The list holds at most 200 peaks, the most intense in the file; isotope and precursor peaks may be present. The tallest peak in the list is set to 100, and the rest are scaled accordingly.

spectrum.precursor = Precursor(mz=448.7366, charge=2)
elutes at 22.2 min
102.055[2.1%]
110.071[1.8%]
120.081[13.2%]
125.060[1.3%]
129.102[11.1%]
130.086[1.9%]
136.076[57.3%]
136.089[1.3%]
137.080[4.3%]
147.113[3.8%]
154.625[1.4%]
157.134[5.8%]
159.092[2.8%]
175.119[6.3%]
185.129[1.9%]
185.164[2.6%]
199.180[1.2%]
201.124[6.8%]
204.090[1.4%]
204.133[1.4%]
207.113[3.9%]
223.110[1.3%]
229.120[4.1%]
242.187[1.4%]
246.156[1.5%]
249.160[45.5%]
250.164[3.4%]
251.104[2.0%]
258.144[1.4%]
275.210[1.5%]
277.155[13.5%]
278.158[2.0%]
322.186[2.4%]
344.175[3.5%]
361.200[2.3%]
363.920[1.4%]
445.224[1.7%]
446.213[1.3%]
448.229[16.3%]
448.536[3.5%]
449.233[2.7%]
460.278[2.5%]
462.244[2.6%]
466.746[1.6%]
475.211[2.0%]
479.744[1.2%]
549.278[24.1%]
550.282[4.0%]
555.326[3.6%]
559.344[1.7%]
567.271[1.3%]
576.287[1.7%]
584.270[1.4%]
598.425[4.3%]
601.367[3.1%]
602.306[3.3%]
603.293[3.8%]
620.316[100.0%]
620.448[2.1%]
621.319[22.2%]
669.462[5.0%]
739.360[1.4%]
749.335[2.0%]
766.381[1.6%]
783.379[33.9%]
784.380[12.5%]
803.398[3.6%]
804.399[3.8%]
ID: LYASTWR (secure, 99%)
Modified residues: none | Error: +3.8 ppm | Cleavages seen: 6 of 6 | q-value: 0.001 | From protein: Glycosyl hydrolase BNR repeat-containing protein (Celly_1541, F0R9N3) | Protein positions: 208-214 | Neutral mass: 895.459 Da
Annotated peaks:
136.08 Y immonium
137.08 Y immonium iso1
159.09 W immonium
175.12 y1
249.16 a2
250.16 a2 iso1
277.16 b2
278.16 b2 iso1
344.18 y2-NH3
361.20 y2
445.22 y3-NH3
462.24 y3
549.28 y4
550.28 y4 iso1
602.31 y5-H2O
603.29 y5-NH3
620.32 y5
621.32 y5 iso1
783.38 y6
784.38 y6 iso1

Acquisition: The study's record names Cellulophaga lytica and Pseudosulfitobacter pseudonitzschiae. Conditions of this sample: material: cells from agar colonies; medium: RMAR agar (1.2% agar). The protease here was trypsin. The mass spectrometer used was Orbitrap Exploris 480, with HCD as the fragmentation method.